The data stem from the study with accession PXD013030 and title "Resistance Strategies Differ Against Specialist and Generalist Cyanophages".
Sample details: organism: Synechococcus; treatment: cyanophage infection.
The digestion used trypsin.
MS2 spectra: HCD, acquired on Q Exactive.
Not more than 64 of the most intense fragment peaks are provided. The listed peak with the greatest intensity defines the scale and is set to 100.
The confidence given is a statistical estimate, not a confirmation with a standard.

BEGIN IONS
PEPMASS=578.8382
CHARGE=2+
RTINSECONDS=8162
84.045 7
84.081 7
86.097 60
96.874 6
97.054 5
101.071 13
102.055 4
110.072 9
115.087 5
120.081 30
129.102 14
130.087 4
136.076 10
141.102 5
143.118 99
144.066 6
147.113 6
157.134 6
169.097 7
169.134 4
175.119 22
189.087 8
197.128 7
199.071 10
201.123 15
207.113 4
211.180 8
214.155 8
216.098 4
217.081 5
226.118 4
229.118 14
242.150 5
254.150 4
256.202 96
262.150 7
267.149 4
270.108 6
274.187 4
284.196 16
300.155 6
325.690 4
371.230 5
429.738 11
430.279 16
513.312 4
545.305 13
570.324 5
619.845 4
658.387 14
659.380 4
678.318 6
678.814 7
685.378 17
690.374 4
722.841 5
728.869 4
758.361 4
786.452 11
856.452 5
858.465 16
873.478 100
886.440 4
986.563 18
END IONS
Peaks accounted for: 84.045 imm. Q-NH3 | 86.097 imm. L/I | 101.071 imm. Q | 143.118 a1 | 175.119 y1 | 201.123 int. LS | 214.155 int. QI-CO | 216.098 int. SQ | 229.118 int. ID | 242.150 int. QI | 256.202 a2 | 274.187 y2 | 284.196 b2 | 371.230 b3 | 430.279 y4 | 545.305 y5 | 570.324 parent-NH3++ | 658.387 y6 | 786.452 y7 | 856.452 y8-NH3 | 873.478 y8 | 986.563 y9
Putative IDs:
1. [Carbamidomethyl]-LLSQIDGVVR (confidence 0.80)
2. another sequence or form (confidence 0.20)
Precursor neutral mass: 1155.662 Da